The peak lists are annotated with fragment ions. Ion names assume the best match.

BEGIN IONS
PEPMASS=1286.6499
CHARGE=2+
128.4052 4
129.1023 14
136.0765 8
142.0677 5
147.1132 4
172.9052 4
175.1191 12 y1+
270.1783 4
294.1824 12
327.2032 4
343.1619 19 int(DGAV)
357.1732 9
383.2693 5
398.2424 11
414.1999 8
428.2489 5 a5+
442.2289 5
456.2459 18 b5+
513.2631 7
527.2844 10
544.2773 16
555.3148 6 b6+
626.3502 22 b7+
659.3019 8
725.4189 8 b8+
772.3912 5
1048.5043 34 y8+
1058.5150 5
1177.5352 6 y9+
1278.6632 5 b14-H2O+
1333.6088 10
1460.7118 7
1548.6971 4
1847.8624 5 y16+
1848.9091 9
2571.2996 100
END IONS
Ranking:
1. VLDGAVAVLDAQSGVEPQTETVW[+31.9898]R, 35%
Neutral mass: 2571.285 Da

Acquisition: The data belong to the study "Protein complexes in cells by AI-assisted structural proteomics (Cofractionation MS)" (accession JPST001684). The sample derives from Bacillus subtilis subsp. subtilis str. 168. The sample: strain: 168. Protease: trypsin. What were the spectra measured on? Q Exactive.